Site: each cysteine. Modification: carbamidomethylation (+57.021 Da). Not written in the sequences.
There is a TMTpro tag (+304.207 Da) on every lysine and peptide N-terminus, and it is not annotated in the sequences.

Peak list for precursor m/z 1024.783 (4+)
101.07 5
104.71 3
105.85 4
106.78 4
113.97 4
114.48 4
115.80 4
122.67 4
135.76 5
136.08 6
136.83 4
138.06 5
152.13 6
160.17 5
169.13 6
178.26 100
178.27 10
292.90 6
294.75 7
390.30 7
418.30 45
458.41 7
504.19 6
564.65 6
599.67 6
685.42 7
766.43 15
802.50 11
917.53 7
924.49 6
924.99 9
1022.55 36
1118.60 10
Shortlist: {"IPSTVDSNYQQSSVNQPVNAMSSQAANARPTPK": "possible"}
Measured neutral mass: 4095.103 Da
Fragment ions: 101.07 = imm. Q; 136.08 = imm. Y; 390.30 = a1; 418.30 = b1; 685.42 = b4-H2O; 766.43 = y12++; 802.50 = b5; 917.53 = b6; 924.49 = y15++; 924.99 = y15++ isotope; 1022.55 = y17++; 1118.60 = b8

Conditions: Sample organism: Mus musculus. Sample conditions: material: heart. Digestion enzyme: trypsin. MS/MS on Orbitrap Fusion Lumos, fragmentation by HCD.